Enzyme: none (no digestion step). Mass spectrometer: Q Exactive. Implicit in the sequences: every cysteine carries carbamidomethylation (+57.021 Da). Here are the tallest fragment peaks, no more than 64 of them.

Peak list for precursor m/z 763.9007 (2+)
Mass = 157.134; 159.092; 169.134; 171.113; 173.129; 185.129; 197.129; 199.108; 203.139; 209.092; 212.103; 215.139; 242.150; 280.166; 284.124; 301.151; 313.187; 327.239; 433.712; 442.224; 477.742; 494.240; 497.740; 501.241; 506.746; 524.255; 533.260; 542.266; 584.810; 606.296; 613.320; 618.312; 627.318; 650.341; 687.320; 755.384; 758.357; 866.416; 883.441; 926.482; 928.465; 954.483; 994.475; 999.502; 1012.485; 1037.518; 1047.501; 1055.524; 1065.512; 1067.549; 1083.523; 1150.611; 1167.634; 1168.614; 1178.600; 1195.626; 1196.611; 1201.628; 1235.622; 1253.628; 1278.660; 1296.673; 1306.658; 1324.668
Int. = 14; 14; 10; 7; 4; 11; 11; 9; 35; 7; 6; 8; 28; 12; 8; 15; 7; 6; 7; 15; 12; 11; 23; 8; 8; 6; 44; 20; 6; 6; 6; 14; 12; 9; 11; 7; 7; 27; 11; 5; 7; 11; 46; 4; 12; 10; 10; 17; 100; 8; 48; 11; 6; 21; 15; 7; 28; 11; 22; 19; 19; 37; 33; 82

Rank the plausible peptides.
EPVWRSEQAIGAIA
Assignment confidence: 0.99

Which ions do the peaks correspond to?
1065.512 b9-H2O | 1324.668 b12 | 1083.523 b9 | 994.475 b8-H2O | 533.260 b9-H2O++ | 1296.673 a12 | 203.139 y2 | 1306.658 b12-H2O | 1196.611 b10 | 242.150 int. AIG | 866.416 b7-H2O | 497.740 b8-H2O++ | 1235.622 b11-H2O | 1168.614 a10 | 542.266 b9++ | 1253.628 b11 | 1055.524 a9 | 1178.600 b10-H2O | 618.312 b11-H2O++ | 159.092 W immonium | 627.318 b11++ | 1012.485 b8 | 494.240 b4-H2O | 197.129 int. PV | 1201.628 y11 | 185.129 y2-H2O | 169.134 int. PV-CO | 650.341 b5-H2O | 199.108 a2 | 501.241 int. RSEQ | 506.746 b8++ | 171.113 int. IG | 313.187 y4-H2O | 209.092 b2-H2O | 433.712 b7-H2O++ | 755.384 b6